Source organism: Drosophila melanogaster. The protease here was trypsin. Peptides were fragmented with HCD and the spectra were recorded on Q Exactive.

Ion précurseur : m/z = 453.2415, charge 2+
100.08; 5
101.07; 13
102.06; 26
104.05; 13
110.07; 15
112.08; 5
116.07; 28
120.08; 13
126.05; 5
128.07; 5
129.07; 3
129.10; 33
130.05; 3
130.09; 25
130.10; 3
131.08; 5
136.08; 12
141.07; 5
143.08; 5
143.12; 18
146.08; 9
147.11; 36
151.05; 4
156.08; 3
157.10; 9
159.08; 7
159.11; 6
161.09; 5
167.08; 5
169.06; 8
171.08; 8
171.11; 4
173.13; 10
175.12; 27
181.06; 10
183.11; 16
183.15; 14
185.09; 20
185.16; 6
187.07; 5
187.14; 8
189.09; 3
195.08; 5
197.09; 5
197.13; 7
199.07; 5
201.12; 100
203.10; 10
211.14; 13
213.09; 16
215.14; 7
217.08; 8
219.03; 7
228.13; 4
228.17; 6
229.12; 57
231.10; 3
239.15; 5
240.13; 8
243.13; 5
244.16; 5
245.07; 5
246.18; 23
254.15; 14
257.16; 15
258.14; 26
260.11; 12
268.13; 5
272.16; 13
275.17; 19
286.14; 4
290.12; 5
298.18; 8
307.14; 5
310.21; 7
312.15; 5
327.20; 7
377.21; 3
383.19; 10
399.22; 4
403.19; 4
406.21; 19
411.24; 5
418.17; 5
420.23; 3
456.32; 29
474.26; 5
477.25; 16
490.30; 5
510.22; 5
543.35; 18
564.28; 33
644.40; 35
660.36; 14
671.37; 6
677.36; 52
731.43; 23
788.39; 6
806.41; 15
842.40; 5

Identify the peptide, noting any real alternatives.
1) VELSAMQK (very high, 99%)

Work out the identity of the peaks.
* 201.12 = a2
* 229.12 = b2
* 677.36 = y6
* 147.11 = y1
* 564.28 = y5
* 129.10 = y1-H2O
* 258.14 = y2-NH3
* 102.06 = Imm-E
* 130.09 = y1-NH3
* 406.21 = y3
* 275.17 = y2
* 477.25 = y4
* 257.16 = y2-H2O
* 806.41 = y7
* 254.15 = LSA-H2O internal
* 101.07 = Imm-Q
* 104.05 = Imm-M
* 272.16 = LSA internal
* 788.39 = y7-H2O
* 290.12 = SAM internal
* 418.17 = SAMQ internal

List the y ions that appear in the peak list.
y1, y2, y3, y4, y5, y6 and y7.

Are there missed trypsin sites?
No.

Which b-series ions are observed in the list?
b2.

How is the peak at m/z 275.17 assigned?
m/z 275.17 = y2; the last 2 residues (QK), charge 1+.